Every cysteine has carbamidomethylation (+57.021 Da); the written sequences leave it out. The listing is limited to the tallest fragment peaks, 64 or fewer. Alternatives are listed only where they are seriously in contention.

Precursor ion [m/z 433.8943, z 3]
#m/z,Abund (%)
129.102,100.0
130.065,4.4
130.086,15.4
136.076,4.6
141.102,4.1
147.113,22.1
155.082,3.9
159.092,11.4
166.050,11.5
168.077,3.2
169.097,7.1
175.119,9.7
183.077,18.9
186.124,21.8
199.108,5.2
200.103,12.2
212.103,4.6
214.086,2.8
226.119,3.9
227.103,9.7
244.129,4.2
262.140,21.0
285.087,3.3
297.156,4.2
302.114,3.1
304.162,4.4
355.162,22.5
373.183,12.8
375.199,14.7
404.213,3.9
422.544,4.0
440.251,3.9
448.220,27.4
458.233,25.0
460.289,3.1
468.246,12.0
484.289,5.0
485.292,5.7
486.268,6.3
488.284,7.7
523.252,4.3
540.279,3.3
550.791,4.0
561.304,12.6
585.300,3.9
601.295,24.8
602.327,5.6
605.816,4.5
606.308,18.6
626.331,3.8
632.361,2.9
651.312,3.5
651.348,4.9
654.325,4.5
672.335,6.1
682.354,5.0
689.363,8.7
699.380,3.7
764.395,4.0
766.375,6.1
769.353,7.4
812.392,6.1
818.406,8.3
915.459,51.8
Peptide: AQGKPEQIWDK (99%)
Mods: none
Mass error: -0.6 ppm
Backbone bonds with an ion: 8 of 10
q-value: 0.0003
Source protein: Elongation factor Ts (tsf, A0AA86DXB7)
Residues: 265-275
Organism: Sulfurospirillum multivorans
Residues whose order the peaks leave open: A1-Q2, G3-K4
Interpreted peaks: 147.113 -> y1+, 262.140 -> y2+, 448.220 -> y3+, 561.304 -> y4+, 689.363 -> y5+, 818.406 -> y6+, 915.459 -> y7+, 458.233 -> y7++, 550.791 -> y9++, 200.103 -> b2+, 129.102 -> y1-H2O+, 130.086 -> y1-NH3+, 244.129 -> y2-H2O+, 672.335 -> y5-NH3+, 605.816 -> y10-H2O++, 606.308 -> y10-NH3++, 183.077 -> b2-NH3+, 297.156 -> b6-H2O++, 186.124 -> GK internal, 199.108 -> PE-CO internal, 227.103 -> PE internal, 302.114 -> WD internal, 355.162 -> PEQ internal, 468.246 -> PEQI internal, 654.325 -> PEQIW internal, 769.353 -> PEQIWD internal, 159.092 -> W immonium

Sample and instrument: Species in the dataset: Sulfurospirillum multivorans and Sulfurospirillum cavolei NBRC 109482. For digestion, trypsin was used. Acquired on Orbitrap Fusion with HCD.